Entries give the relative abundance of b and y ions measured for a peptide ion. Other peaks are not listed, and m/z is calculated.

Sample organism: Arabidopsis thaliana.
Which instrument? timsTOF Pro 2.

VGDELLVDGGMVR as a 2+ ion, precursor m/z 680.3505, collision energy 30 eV
- 272.1241 (90) (b3)
- 462.2493 (64) (y4)
- 514.2507 (7) (b5)
- 519.2708 (51) (y5)
- 627.3348 (39) (b6)
- 634.2977 (48) (y6)
- 726.4033 (77) (b7)
- 733.3661 (22) (y7)
- 841.4302 (74) (b8)
- 846.4502 (100) (y8)
- 959.5342 (27) (y9)
- 1088.5769 (33) (y10)
- 1260.6252 (25) (y12)

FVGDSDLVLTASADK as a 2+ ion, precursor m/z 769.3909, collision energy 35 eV
- 420.2089 (60) (y4)
- 491.2460 (37) (y5)
- 592.2937 (48) (y6)
- 621.2515 (100) (b6)
- 705.3777 (47) (y7)
- 804.4462 (51) (y8)
- 833.4039 (74) (b8)
- 917.5302 (55) (y9)
- 946.4880 (18) (b9)
- 1032.5571 (14) (y10)
- 1119.5892 (8) (y11)
- 1234.6161 (41) (y12)
- 1291.6376 (65) (y13)

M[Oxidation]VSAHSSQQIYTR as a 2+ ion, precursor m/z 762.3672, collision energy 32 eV
- 439.2299 (100) (y3)
- 542.2391 (83) (b5)
- 552.3140 (70) (y4)
- 629.2712 (57) (b6)
- 680.3726 (70) (y5)
- 808.4312 (36) (y6)
- 844.3618 (23) (b8)
- 972.4203 (75) (b9)
- 982.4952 (47) (y8)

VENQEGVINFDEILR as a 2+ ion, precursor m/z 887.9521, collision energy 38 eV
- 401.2871 (42) (y3)
- 471.2198 (18) (b4)
- 600.2624 (39) (b5)
- 645.3566 (44) (y5)
- 756.3522 (41) (b7)
- 792.4250 (37) (y6)
- 869.4363 (38) (b8)
- 906.4680 (20) (y7)
- 983.4792 (27) (b9)
- 1019.5520 (100) (y8)
- 1130.5476 (22) (b10)
- 1175.6418 (11) (y10)
- 1245.5746 (37) (b11)

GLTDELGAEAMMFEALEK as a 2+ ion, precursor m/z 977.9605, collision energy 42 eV
- 629.3141 (100) (b6)
- 736.3876 (15) (y6)
- 757.3727 (54) (b8)
- 886.4153 (74) (b9)
- 1069.5056 (85) (y9)
- 1198.5482 (18) (y10)
- 1269.5853 (48) (y11)
- 1326.6068 (40) (y12)

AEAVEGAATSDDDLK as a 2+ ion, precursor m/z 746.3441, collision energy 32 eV
- 201.0870 (70) (b2)
- 371.1925 (66) (b4)
- 490.2508 (72) (y4)
- 500.2351 (74) (b5)
- 557.2566 (47) (b6)
- 628.2937 (51) (b7)
- 692.3098 (68) (y6)
- 699.3308 (99) (b8)
- 793.3574 (57) (y7)
- 864.3945 (100) (y8)
- 887.4105 (55) (b10)
- 935.4316 (73) (y9)
- 992.4531 (36) (y10)
- 1121.4957 (74) (y11)
- 1220.5641 (70) (y12)
- 1291.6012 (65) (y13)

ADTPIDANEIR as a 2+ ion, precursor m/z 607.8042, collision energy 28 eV
- 531.2885 (48) (y4)
- 602.3256 (39) (y5)
- 717.3526 (100) (y6)
- 830.4366 (57) (y7)
- 927.4054 (25) (b9)
- 927.4894 (48) (y8)
- 1028.5371 (9) (y9)
- 1040.4895 (31) (b10)

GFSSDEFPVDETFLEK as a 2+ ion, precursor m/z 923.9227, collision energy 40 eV
- 276.1554 (55) (y2)
- 389.2395 (47) (y3)
- 623.2308 (38) (b6)
- 637.3555 (30) (y5)
- 770.2991 (64) (b7)
- 881.4251 (45) (y7)
- 966.4203 (41) (b9)
- 1077.5463 (100) (y9)
- 1224.6146 (20) (y10)

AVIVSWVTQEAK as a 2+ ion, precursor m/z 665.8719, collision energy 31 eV
- 284.1969 (84) (b3)
- 347.1925 (55) (y3)
- 576.2988 (41) (y5)
- 656.3766 (100) (b6)
- 675.3672 (62) (y6)
- 948.4785 (50) (y8)
- 1047.5470 (12) (y9)
- 1160.6310 (59) (y10)

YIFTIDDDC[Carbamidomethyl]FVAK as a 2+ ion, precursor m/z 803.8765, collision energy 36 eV
- 277.1547 (73) (b2)
- 854.3713 (8) (y7)
- 969.3983 (95) (y8)
- 1082.4823 (52) (y9)
- 1183.5299 (47) (y10)
- 1330.5984 (100) (y11)

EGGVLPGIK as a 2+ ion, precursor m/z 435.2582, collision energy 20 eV
- 317.2183 (65) (y3)
- 414.2711 (100) (y4)
- 456.2453 (89) (b5)
- 527.3552 (88) (y5)
- 626.4236 (27) (y6)
- 740.4665 (42) (y8)